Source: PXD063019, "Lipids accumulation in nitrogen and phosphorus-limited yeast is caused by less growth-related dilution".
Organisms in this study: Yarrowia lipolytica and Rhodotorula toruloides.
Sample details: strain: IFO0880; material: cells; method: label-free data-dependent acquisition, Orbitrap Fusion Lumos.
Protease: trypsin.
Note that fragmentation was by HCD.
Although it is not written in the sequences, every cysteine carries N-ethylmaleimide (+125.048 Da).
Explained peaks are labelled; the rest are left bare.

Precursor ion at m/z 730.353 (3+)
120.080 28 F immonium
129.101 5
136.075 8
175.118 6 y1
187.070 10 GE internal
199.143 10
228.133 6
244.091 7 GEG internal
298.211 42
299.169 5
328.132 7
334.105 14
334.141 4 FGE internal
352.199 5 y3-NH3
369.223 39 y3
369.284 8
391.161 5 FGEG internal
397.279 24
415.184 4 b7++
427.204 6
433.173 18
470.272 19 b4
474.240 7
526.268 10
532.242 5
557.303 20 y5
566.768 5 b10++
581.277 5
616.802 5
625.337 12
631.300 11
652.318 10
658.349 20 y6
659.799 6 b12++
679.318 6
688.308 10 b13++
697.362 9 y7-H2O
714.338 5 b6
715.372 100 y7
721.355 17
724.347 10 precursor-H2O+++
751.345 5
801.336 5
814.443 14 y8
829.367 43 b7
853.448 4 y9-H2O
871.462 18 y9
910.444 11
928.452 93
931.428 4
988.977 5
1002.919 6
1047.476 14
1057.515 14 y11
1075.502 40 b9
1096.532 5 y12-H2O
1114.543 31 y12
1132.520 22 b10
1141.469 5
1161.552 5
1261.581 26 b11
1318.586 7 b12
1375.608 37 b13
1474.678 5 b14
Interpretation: ERAIEDDVFGEGGVGTSTPPR
Posterior probability: 0.99
Theoretical neutral mass: 2188.0396 Da
Bond coverage: 13 of 20
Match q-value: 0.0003
Observed mass: 2188.037 Da